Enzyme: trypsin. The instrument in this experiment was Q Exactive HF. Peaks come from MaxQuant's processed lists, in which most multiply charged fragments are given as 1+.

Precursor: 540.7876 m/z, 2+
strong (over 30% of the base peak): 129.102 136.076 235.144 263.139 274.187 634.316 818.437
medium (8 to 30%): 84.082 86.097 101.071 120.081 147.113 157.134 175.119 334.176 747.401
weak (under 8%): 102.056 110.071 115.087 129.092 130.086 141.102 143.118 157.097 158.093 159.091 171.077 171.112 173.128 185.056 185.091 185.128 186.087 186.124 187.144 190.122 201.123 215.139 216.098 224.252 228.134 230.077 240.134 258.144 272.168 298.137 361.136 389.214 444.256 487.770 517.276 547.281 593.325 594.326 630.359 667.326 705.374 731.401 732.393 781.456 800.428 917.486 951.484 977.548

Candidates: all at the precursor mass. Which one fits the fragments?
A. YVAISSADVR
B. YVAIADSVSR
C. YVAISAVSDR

Answer: A (YVAISSADVR). Matched b and y ions stand at 9 for A, 6 for B and 7 for C.

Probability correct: 99%
Peak labels:
imm L/I	86.097
imm Y	136.076
int. VA-CO	143.118
int. AI-CO	157.134
y1-NH3	158.093
int. VA	171.112
int. IS-CO	173.128
y1	175.119
int. AI	185.128
int. IS	201.123
a2	235.144
b2	263.139
y2	274.187
b3	334.176
int. SSAD	361.136
y3	389.214
y5	547.281
y6	634.316
y7	747.401
y8-H2O	800.428
y8	818.437